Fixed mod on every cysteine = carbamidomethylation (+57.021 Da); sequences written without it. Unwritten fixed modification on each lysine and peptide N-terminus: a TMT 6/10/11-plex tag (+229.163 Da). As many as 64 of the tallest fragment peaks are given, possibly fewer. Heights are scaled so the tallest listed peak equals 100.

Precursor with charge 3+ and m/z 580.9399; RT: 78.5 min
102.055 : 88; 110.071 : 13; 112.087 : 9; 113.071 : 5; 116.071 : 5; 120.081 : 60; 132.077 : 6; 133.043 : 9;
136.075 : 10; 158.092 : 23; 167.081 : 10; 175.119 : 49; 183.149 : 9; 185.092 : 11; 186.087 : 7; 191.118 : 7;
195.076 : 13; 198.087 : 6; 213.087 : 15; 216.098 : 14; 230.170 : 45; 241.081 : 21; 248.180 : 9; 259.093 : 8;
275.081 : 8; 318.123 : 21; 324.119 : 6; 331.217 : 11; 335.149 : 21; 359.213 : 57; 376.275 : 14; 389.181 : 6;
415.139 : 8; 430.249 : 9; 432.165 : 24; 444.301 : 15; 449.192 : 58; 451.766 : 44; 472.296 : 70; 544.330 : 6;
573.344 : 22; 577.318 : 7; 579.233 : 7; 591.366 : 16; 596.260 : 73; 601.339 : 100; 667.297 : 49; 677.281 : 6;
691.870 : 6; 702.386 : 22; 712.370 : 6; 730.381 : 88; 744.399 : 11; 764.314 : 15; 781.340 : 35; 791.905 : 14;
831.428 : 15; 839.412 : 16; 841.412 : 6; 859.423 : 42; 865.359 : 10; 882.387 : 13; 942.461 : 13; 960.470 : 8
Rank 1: ELEEETNAFNCR, confident, 99%
Modified residues: only the fixed ones
Chemical formula: C69[13C]4H114N19[15N]O27S
Monoisotopic mass: 1739.7988 Da
Share of listed intensity explained: 80%
Backbone bonds with an ion: 11 of 11
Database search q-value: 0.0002
Protein match: Septin-8 (Septin8, Q8CHH9)
Organism: Mus musculus
Neutral mass: 1739.798 Da
Residues whose order the peaks leave open: none
Ion assignments:
b3: 601.339
imm(E): 102.055
b4: 730.381
y4: 596.260
b2: 472.296
imm(F): 120.081
y3: 449.192
b1: 359.213
y5: 667.297
y1: 175.119
cleaved tag: 230.170
b5: 859.423
y6: 781.340
y3-NH3: 432.165
y1-NH3: 158.092
a4: 702.386
a3: 573.344
y2: 335.149
internal EE-H2O: 241.081
y2-NH3: 318.123
a2: 444.301
y6-NH3: 764.314
a5: 831.428
internal TN: 216.098
y7: 882.387
b6-H2O: 942.461
a1: 331.217
y7-NH3: 865.359
imm(C(cam)): 133.043
imm(R-NH3): 112.087
internal NC: 275.081
b6: 960.470
internal EE: 259.093
y4-NH3: 579.233
internal NA: 186.087
b4-H2O: 712.370
internal TN-H2O: 198.087
b5-H2O: 841.412

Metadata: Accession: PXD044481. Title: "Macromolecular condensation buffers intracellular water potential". The sample was taken from Mus musculus. Primary mouse lung fibroblasts were adapted for two weeks to different temperatures and medium osmolarities to study proteome and phosphoproteome adaptation to changes in water potential. Ten samples (five conditions in duplicate) were TMT-labelled, pooled and fractionated. The sample: material: primary lung fibroblasts; tmt channels: control, hypoosmotic, hyperosmotic, low temperature, high temperature (duplicates) mixed in one run. The proteins had been digested by trypsin. Instrument and fragmentation method: Q Exactive, HCD.